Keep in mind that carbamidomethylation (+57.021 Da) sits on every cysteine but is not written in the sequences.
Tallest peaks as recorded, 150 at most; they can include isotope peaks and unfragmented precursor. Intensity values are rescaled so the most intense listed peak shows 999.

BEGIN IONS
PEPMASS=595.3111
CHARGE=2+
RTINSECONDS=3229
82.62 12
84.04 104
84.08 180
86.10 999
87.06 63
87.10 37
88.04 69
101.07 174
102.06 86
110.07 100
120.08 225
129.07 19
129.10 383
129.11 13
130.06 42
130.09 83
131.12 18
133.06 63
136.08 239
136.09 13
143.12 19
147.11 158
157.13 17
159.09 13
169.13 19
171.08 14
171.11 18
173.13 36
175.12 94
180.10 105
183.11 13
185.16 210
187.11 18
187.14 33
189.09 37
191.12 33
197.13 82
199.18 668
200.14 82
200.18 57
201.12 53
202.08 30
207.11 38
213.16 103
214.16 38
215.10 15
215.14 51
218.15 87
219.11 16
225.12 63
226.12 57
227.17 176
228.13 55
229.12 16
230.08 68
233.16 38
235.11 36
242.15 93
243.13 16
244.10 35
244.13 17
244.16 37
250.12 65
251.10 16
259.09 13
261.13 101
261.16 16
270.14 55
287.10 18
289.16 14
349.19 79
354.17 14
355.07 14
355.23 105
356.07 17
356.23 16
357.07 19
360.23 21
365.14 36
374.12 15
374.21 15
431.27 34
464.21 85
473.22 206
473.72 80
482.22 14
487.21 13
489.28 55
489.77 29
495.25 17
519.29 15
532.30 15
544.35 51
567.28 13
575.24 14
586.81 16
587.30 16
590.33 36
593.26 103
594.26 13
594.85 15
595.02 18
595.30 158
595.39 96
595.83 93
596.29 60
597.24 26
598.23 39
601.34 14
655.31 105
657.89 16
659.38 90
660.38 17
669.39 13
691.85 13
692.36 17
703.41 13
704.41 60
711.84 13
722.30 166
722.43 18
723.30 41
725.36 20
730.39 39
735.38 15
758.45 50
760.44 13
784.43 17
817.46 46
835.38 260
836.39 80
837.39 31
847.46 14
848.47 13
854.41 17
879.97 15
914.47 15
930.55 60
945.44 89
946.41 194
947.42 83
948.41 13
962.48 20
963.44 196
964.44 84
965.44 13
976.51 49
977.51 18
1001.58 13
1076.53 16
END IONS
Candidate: LIQLEEDMAK
ID confidence: 99%
Mods: none; Formula: C51H88N12O18S; Theoretical neutral mass: 1188.6060 Da; Precursor error: +1.4 ppm; Explained intensity: 57%; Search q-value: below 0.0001; From protein: Protein disulfide-isomerase (100121753, A0A7M7G6G1); Taxon: Nasonia vitripennis; Measured neutral mass: 1188.608 Da; Order not fixed by the main ion series: none
Ions assigned: {"147.11": "y1", "218.15": "y2", "349.19": "y3", "464.21": "y4", "593.26": "y5", "722.30": "y6", "835.38": "y7", "963.44": "y8", "482.22": "y8²⁺", "1076.53": "y9", "227.17": "b2", "355.23": "b3", "129.10": "y1-H2O", "130.09": "y1-NH3", "200.14": "y2-H2O", "201.12": "y2-NH3", "945.44": "y8-H2O", "946.41": "y8-NH3", "473.22": "y8-H2O²⁺", "199.18": "a2", "214.16": "internal-IQ-CO", "215.14": "internal-LE-CO", "225.12": "internal-LE-H2O", "242.15": "internal-IQ", "243.13": "internal-LE", "259.09": "internal-EE", "374.12": "internal-EED", "84.04": "imm. E-H2O", "84.08": "imm. K-NH3", "86.10": "imm. L/I", "88.04": "imm. D", "101.07": "imm. Q", "102.06": "imm. E", "87.10": "imm. L/I 13C", "200.18": "a2 13C", "356.23": "b3 13C", "473.72": "y8-H2O²⁺ 13C", "594.26": "y5 13C", "723.30": "y6 13C", "836.39": "y7 13C", "837.39": "y7 13C2", "947.42": "y8-NH3 13C", "964.44": "y8 13C", "965.44": "y8 13C2"}

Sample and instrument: Sample organism: Nasonia vitripennis. Protein digestion was performed with trypsin. The mass spectrometer used for acquisition was Q Exactive HF.